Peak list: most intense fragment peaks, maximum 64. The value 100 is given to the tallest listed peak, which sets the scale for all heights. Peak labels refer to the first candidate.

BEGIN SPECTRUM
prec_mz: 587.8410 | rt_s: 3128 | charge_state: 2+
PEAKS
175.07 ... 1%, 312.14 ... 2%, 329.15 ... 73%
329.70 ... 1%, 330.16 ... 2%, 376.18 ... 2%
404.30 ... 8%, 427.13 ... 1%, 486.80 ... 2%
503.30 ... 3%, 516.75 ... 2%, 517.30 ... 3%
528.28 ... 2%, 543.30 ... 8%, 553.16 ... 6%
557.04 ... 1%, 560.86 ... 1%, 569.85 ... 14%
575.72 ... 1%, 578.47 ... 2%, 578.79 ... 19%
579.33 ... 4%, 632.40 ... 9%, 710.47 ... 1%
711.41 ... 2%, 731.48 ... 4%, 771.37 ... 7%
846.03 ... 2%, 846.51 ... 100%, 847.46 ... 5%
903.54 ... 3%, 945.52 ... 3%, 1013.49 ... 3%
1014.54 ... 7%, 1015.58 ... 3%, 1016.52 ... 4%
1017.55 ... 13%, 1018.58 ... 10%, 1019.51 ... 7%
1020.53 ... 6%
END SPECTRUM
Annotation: y3 (329.15); y5 (543.30); y7 (771.37); b1 (404.30); b2 (503.30); b3 (632.40); b4 (731.48); b5 (846.51); b6 (903.54); y3-NH3 (312.14); parent-H2O++ (578.79); b5 isotope (847.46)
Suggested sequence: [+304.2071]-VVEVDGPR - 0.99
Modifications: a TMTpro tag on the N-terminus
Error: -0.3 ppm
Matched intensity: 70%
Bonds covered: 6 of 7
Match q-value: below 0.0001
Protein: Pyruvate kinase (KY5_5549c, A0A291QGB3)
Taxon: Streptomyces formicae
Residues the ladder does not order: P7-R8

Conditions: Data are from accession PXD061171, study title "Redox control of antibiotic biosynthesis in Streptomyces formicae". Source species: Streptomyces formicae. Experimental condition: material: whole-cell biomass; medium: SFM agar; time: 5 days growth. The digesting enzyme was trypsin. Run on Orbitrap Eclipse, fragmented with CID. Low-resolution MS/MS; allow 0.5 m/z on fragment masses.